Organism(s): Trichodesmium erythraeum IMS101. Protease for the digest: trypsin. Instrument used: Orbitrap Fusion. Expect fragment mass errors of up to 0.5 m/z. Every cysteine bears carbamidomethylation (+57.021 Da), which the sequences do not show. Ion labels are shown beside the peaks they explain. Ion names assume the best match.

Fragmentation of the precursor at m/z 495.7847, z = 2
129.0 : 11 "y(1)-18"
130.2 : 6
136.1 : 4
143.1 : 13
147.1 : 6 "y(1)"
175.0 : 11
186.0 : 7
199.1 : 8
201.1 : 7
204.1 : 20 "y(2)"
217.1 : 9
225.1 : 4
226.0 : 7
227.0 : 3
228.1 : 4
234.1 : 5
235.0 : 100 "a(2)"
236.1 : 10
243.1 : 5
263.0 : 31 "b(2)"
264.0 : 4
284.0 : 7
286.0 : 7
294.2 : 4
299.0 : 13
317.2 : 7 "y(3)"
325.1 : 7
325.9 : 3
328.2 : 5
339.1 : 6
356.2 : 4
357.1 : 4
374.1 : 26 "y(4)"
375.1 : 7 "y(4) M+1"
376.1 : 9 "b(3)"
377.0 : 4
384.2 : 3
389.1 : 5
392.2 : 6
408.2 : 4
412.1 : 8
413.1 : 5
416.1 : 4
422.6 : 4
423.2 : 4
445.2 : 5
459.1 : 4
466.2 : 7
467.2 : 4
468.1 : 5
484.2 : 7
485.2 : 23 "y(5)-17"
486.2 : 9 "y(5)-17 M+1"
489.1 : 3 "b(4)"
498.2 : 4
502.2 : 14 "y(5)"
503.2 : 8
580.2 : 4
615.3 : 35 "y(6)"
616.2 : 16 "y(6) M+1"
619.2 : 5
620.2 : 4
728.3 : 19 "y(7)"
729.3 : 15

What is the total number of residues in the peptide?
Residues: 9.

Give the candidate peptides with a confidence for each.
DFLIQGLGK (prob. 99%)

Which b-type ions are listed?
b2, b3 and b4.